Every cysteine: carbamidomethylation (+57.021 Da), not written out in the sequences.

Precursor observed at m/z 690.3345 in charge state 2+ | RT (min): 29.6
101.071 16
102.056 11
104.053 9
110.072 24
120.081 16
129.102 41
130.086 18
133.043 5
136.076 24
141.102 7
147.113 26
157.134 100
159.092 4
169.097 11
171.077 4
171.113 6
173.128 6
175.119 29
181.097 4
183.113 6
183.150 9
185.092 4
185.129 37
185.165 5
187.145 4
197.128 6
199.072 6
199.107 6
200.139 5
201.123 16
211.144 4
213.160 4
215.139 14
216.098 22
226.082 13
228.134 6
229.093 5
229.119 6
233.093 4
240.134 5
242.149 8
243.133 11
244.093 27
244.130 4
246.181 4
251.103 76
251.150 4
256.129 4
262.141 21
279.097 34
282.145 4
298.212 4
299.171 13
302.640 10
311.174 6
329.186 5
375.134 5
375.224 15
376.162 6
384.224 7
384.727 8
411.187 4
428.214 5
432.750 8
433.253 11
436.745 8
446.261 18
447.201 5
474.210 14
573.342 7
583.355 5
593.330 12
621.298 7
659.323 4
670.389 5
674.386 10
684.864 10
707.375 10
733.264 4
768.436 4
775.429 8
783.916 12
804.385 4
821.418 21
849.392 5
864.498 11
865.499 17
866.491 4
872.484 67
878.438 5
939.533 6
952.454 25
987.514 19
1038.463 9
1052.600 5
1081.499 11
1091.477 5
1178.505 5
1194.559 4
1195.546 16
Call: AINEMNNFALDK [confident]
Molecular formula: C59H94N16O20S; Theoretical neutral mass: 1378.6551 Da; Precursor mass error: -0.5 ppm; Bond coverage: 10 of 11; Taxon: Echinococcus multilocularis; Observed mass: 1378.654 Da; Order taken from the database: A1-I2
Fragment annotation: immonium E (102.056) | immonium M (104.053) | immonium F (120.081) | y1-H2O+ (129.102) | y1-NH3+ (130.086) | y1+ (147.113) | a2+ (157.134) | b2+ (185.129) | y2-H2O+ (244.130) | y2+ (262.141) | b3-NH3+ (282.145) | b3+ (299.171) | internal-NEM (375.134) | y3+ (375.224) | internal-NNF (376.162) | b4-NH3+ (411.187) | b4+ (428.214) | y4+ (446.261) | internal-NNFA (447.201) | y5+ (593.330) | y6+ (707.375) | y7-NH3+ (804.385) | y7+ (821.418) | y8+ (952.454) | y9+ (1081.499) | y10-NH3+ (1178.505) | y10+ (1195.546)
Another precursor seems to contribute: DYIDPTTGEVLR/2 at m/z 689.85, with y1+ (175.119) | b2+ (279.097) | y6+ (674.386) | y7+ (775.429) | y8+ (872.484) | y9+ (987.514)

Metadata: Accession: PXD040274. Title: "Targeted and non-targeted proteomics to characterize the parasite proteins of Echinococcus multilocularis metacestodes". organism=Echinococcus multilocularis. Sample details: material: metacestode vesicle tissue; method: nanoLC C18, Q Exactive, data-dependent label-free. The digest was prepared with trypsin. The fragmentation method was HCD.